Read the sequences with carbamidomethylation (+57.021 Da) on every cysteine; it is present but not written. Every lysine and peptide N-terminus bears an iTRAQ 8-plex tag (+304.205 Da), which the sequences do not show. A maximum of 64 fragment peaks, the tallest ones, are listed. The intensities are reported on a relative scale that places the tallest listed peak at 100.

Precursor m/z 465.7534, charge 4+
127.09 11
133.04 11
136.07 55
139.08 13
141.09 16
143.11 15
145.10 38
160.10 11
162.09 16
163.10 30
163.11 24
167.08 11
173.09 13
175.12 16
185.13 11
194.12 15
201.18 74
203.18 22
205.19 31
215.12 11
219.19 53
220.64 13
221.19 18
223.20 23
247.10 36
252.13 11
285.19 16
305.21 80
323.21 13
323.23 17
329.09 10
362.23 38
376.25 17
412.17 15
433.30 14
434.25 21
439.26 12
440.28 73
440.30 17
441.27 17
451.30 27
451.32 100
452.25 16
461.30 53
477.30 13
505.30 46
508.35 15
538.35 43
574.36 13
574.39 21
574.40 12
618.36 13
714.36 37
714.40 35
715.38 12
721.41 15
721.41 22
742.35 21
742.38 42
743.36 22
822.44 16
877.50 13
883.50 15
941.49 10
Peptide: GVLM(ox)YGPPGCGK (confident, 99%)
Mods: oxidation on M4
Theoretical neutral mass: 1858.9895 Da
Precursor mass error: -2.7 ppm
Explained intensity: 28%
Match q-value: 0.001
Organism: Felis catus
Residues whose order the peaks leave open: Y5-G6, P8-G11
Annotated peaks: C(cam) immonium (133.04) | Y immonium (136.07) | whole tag (305.21) | b1 (362.23) | internal PPGC (412.17) | a2 (433.30) | y1 (451.32) | b2 (461.30) | b3 (574.39) | b4 (721.41) | y5 (822.44) | b6-64 (877.50) | b6 (941.49)

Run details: The sample was prepared from Felis catus. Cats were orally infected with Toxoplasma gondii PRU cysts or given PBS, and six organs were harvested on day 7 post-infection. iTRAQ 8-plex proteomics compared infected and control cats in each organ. Sample conditions: time: 7 days post-infection. The peptides come from proteins digested with trypsin. Spectra were acquired on TripleTOF 5600.